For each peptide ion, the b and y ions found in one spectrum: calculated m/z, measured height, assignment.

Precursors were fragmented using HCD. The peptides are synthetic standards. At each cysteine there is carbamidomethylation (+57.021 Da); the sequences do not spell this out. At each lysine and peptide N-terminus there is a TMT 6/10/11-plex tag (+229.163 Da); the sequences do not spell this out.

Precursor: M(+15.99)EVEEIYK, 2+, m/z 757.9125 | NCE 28
376.276 → 1.00 "y1"
377.206 → 0.48 "b1"
506.248 → 0.45 "b2"
539.339 → 0.87 "y2"
605.317 → 0.27 "b3"
652.423 → 0.56 "y3"
734.359 → 0.26 "b4"
781.466 → 0.43 "y4"
863.402 → 0.20 "b5"
910.508 → 0.28 "y5"
976.486 → 0.15 "b6"
1009.577 → 0.21 "y6"
1138.619 → 0.14 "y7"

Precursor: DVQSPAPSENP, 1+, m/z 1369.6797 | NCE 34
345.197 → 0.38 "b1"
444.266 → 0.30 "b2"
543.241 → 0.42 "y5"
572.324 → 0.79 "b3"
659.356 → 1.00 "b4"
711.331 → 0.22 "y7"
756.409 → 0.25 "b5"
827.446 → 0.90 "b6"
924.499 → 0.11 "b7"
1140.573 → 0.23 "b9"
1254.616 → 0.38 "b10"

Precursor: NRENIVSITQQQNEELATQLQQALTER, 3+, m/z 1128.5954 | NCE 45
175.119 → 1.00 "y1"
250.661 → 0.07 "b2²⁺"
304.162 → 0.18 "y2"
315.182 → 0.10 "b3²⁺"
344.213 → 0.20 "b1"
372.204 → 0.42 "b4²⁺"
405.209 → 0.29 "y3"
428.746 → 0.32 "b5²⁺"
478.280 → 0.50 "b6²⁺"
500.314 → 0.26 "b2"
518.293 → 0.24 "y4"
521.796 → 1.00 "b7²⁺"
578.338 → 0.23 "b8²⁺"
589.330 → 0.37 "y5"
594.323 → 0.03 "y10²⁺"
628.862 → 0.24 "b9²⁺"
629.357 → 0.32 "b3"
692.891 → 0.22 "b10²⁺"
717.389 → 0.29 "y6"
743.400 → 0.54 "b4"
756.920 → 0.19 "b11²⁺"
820.950 → 0.06 "b12²⁺"
845.448 → 0.33 "y7"
856.484 → 0.37 "b5"
877.971 → 0.06 "b13²⁺"
942.492 → 0.06 "b14²⁺"
955.552 → 0.33 "b6"
958.532 → 0.33 "y8"
1007.014 → 0.04 "b15²⁺"
1042.584 → 0.54 "b7"
1063.556 → 0.03 "b16²⁺"
1086.590 → 0.24 "y9"
1155.668 → 0.22 "b8"
1187.638 → 0.36 "y10"
1256.716 → 0.17 "b9"
1258.675 → 0.40 "y11"
1371.759 → 0.19 "y12"
1384.775 → 0.12 "b10"
1500.802 → 0.11 "y13"
1512.833 → 0.06 "b11"
1629.844 → 0.04 "y14"

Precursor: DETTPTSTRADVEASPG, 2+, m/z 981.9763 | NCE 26
173.092 → 0.19 "y2"
260.124 → 0.07 "y3"
345.197 → 0.16 "b1"
474.240 → 0.10 "b2"
559.272 → 0.02 "y6"
575.287 → 0.06 "b3"
609.812 → 0.03 "b9²⁺"
645.330 → 0.03 "b10²⁺"
676.335 → 0.20 "b4"
702.844 → 0.41 "b11²⁺"
752.378 → 0.08 "b12²⁺"
816.899 → 0.35 "b13²⁺"
852.418 → 0.27 "b14²⁺"
874.436 → 0.03 "b6"
895.934 → 1.00 "b15²⁺"
901.437 → 0.01 "y9"
944.460 → 0.05 "b16²⁺"
961.468 → 0.03 "b7"
1287.618 → 0.13 "y13"
1388.665 → 0.03 "y14"
1404.680 → 0.02 "b11"
1489.713 → 0.04 "y15"

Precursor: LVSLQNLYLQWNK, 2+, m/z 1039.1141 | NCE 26
343.254 → 0.65 "b1"
376.276 → 0.41 "y1"
442.323 → 1.00 "b2"
490.319 → 0.57 "y2"
529.355 → 0.40 "b3"
642.439 → 0.50 "b4"
676.398 → 0.72 "y3"
770.497 → 0.48 "b5"
804.457 → 0.54 "y4"
884.540 → 0.30 "b6"
917.541 → 0.52 "y5"
997.624 → 0.56 "b7"
1080.604 → 0.52 "y6"
1160.688 → 0.36 "b8"
1193.688 → 0.17 "y7"
1273.772 → 0.27 "b9"
1307.731 → 0.26 "y8"
1401.830 → 0.22 "b10"
1435.790 → 0.19 "y9"
1548.874 → 0.07 "y10"
1587.910 → 0.07 "b11"
1635.906 → 0.23 "y11"
1701.953 → 0.07 "b12"
1734.974 → 0.11 "y12"

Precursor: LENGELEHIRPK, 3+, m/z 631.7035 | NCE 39
237.168 → 0.03 "y2²⁺"
315.218 → 0.04 "y3²⁺"
343.254 → 0.26 "b1"
371.760 → 0.06 "y4²⁺"
376.276 → 0.18 "y1"
440.290 → 0.64 "y5²⁺"
472.297 → 0.23 "b2"
473.328 → 1.00 "y2"
504.811 → 0.04 "y6²⁺"
561.353 → 0.25 "y7²⁺"
576.298 → 0.25 "b8²⁺"
586.340 → 0.11 "b3"
629.430 → 0.09 "y3"
632.840 → 0.06 "b9²⁺"
643.361 → 0.11 "b4"
654.385 → 0.13 "y9²⁺"
710.891 → 0.16 "b10²⁺"
711.407 → 0.32 "y10²⁺"
742.514 → 0.05 "y4"
772.404 → 0.43 "b5"
775.928 → 0.36 "y11²⁺"
879.573 → 0.10 "y5"
885.488 → 0.17 "b6"
1008.615 → 0.06 "y6"
1014.531 → 0.51 "b7"
1121.699 → 0.04 "y7"
1151.589 → 0.09 "b8"
1264.673 → 0.05 "b9"
1307.763 → 0.04 "y9"

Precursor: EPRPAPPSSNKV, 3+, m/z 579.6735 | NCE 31
306.687 → 0.21 "b3²⁺"
359.213 → 0.52 "b1"
390.732 → 0.22 "b5²⁺"
430.756 → 0.06 "y6²⁺"
439.258 → 0.06 "b6²⁺"
475.344 → 0.03 "y2"
479.282 → 0.54 "y7²⁺"
487.785 → 0.03 "b7²⁺"
531.301 → 0.07 "b8²⁺"
563.327 → 0.03 "y9²⁺"
574.817 → 0.03 "b9²⁺"
589.387 → 0.03 "y3"
612.367 → 0.05 "b3"
631.838 → 0.03 "b10²⁺"
641.377 → 0.01 "y10²⁺"
676.419 → 0.05 "y4"
689.904 → 1.00 "y11²⁺"
780.457 → 0.03 "b5"
860.504 → 0.19 "y6"
957.557 → 0.22 "y7"
1125.646 → 0.10 "y9"

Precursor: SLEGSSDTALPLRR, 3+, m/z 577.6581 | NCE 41
175.119 → 1.00 "y1"
271.182 → 0.46 "y4²⁺"
317.202 → 0.29 "b1"
327.724 → 0.14 "y5²⁺"
331.220 → 0.03 "y2"
363.243 → 0.07 "y6²⁺"
413.767 → 0.65 "y7²⁺"
430.286 → 0.36 "b2"
444.304 → 0.05 "y3"
471.280 → 0.03 "y8²⁺"
514.796 → 0.02 "y9²⁺"
541.357 → 0.56 "y4"
558.312 → 0.03 "y10²⁺"
559.329 → 0.54 "b3"
586.823 → 0.12 "y11²⁺"
616.350 → 0.48 "b4"
651.344 → 0.04 "y12²⁺"
654.441 → 0.10 "y5"
703.382 → 0.38 "b5"
707.886 → 0.05 "y13²⁺"
725.478 → 0.06 "y6"
778.928 → 0.08 "b13²⁺"
790.414 → 0.17 "b6"
826.526 → 0.07 "y7"
905.441 → 0.75 "b7"
1006.489 → 0.20 "b8"
1077.526 → 0.15 "b9"
1115.617 → 0.01 "y10"
1172.638 → 0.02 "y11"
1190.610 → 0.03 "b10"

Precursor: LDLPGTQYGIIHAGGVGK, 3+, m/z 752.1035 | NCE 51
343.254 → 0.11 "b1"
376.276 → 0.10 "y1"
433.297 → 0.15 "y2"
458.281 → 1.00 "b2"
532.366 → 0.03 "y3"
571.365 → 0.45 "b3"
589.387 → 0.03 "y4"
646.409 → 0.11 "y5"
668.418 → 0.03 "b4"
717.446 → 0.08 "y6"
725.440 → 0.09 "b5"
826.487 → 0.05 "b6"
854.505 → 0.01 "y7"
954.546 → 0.05 "b7"
1117.609 → 0.02 "b8"
1174.631 → 0.02 "b9"

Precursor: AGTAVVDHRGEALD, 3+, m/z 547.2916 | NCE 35
134.045 → 0.14 "y1"
247.129 → 0.08 "y2"
301.207 → 0.04 "b1"
358.229 → 0.03 "b2"
399.199 → 0.06 "y7²⁺"
456.712 → 0.02 "y8²⁺"
459.276 → 0.21 "b3"
490.772 → 0.02 "b8²⁺"
506.246 → 0.05 "y9²⁺"
530.314 → 1.00 "b4"
568.822 → 0.05 "b9²⁺"
597.333 → 0.02 "b10²⁺"
629.382 → 0.57 "b5"
660.331 → 0.05 "y6"
661.854 → 0.55 "b11²⁺"
697.373 → 0.72 "b12²⁺"
728.450 → 0.04 "b6"
753.915 → 0.11 "b13²⁺"
797.390 → 0.30 "y7"
843.477 → 0.29 "b7"
912.417 → 0.27 "y8"
1011.485 → 0.14 "y9"
1110.554 → 0.02 "y10"